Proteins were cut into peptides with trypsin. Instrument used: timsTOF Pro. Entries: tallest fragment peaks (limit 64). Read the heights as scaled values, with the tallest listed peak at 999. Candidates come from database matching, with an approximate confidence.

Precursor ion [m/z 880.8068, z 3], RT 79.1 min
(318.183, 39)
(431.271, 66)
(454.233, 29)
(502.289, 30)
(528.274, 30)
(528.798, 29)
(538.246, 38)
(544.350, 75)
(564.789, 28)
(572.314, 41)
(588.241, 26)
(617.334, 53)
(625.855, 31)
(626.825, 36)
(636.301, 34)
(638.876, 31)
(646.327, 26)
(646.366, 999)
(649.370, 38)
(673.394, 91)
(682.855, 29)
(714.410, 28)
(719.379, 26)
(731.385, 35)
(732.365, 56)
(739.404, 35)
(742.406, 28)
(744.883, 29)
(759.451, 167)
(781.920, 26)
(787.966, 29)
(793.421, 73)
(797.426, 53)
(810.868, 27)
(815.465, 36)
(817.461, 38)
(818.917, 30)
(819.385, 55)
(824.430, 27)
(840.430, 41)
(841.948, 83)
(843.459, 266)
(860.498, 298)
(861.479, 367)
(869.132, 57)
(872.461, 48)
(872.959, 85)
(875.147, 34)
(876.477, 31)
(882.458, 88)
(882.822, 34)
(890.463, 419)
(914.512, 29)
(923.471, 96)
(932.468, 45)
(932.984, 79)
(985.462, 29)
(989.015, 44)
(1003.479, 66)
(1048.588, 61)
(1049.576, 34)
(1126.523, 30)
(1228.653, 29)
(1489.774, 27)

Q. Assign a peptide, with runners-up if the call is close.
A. IFGLLESTPPPPDLN(deam)STTIPLNFR, probability 95%

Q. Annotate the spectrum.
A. 318.183 = b(3), 431.271 = b(4), 544.350 = b(5), 617.334 = internal PPPPDL, 646.366 = y(5), 673.394 = b(6), 742.406 = b(7)-H2O, 744.883 = y(13)++, 759.451 = y(6), 793.421 = y(14)++, 841.948 = y(15)++, 843.459 = b(8)-H2O, 860.498 = y(7), 861.479 = b(8), 890.463 = y(16)++, 932.468 = y(17)-NH3++, 1048.588 = y(9)

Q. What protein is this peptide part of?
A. LOC788112 protein (LOC788112, A5PJH7), residues 47 to 70.

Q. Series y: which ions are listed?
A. y5, y6, y7, y9, y13, y14, y15 and y16.

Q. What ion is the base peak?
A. mz=646.366; ion=y(5); description=the last 5 residues (PLNFR), charge 1+